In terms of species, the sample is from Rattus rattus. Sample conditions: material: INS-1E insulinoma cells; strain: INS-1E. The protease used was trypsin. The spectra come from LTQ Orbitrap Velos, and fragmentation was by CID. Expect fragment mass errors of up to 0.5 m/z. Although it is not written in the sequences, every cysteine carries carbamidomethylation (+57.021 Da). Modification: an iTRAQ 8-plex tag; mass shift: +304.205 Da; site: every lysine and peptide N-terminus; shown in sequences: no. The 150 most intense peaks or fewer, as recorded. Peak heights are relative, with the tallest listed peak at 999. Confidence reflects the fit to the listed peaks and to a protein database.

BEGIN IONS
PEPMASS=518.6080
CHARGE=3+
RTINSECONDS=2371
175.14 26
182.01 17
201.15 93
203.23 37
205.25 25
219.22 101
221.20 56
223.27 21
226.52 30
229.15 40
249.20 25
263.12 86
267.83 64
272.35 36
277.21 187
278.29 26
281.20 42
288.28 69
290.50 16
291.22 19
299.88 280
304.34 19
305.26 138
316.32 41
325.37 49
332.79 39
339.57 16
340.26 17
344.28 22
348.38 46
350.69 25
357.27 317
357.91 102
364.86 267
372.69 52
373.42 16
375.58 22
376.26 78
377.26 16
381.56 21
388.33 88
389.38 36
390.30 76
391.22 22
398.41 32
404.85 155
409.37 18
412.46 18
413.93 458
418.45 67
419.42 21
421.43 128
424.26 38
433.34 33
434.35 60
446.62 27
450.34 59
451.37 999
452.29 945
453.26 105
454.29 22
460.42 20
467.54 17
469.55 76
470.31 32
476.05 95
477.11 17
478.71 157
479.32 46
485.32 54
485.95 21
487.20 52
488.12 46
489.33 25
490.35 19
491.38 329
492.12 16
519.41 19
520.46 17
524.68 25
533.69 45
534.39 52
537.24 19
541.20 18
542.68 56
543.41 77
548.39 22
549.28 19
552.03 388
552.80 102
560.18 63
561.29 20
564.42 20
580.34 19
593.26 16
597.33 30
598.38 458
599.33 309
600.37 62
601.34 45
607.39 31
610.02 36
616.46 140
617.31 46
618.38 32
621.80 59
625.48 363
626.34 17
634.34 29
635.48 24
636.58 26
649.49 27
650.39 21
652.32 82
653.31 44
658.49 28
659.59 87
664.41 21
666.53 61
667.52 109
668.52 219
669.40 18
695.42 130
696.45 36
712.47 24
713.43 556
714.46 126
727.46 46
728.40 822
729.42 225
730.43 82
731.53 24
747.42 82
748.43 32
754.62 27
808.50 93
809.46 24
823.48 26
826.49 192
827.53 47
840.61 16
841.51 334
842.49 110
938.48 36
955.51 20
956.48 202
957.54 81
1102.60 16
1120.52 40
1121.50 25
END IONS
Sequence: M(+15.99)FELDM(+15.99)K (very strong)
Elemental formula: C54[13C]14H112N14[15N]2O20S2 | Theoretical neutral mass: 1552.8091 Da | Precursor error: -4.4 ppm | Source protein: Poly(A) polymerase (Papola, A0A8I6A6U9) | Protein positions: 491-497 | Order not fixed by the main ion series: none
Fragment matches:
y2^2	299.88
y3^2	357.27
b3^2	364.86
y4-H2O^2	404.85
y4^2	413.93
b4^2	421.43
a1	424.26
y1-NH3	434.35
y1	451.37
b5^2 or y5^2	478.71
y6^2	552.03
y2	598.38
y3-H2O	695.42
y3	713.43
y3+i	714.46
b3	728.40
b3+i	729.42
y4-H2O	808.50
y4	826.49
y4+i	827.53
b4	841.51
b4+i	842.49
y5	955.51
b5	956.48
b5+i	957.54
y6	1102.60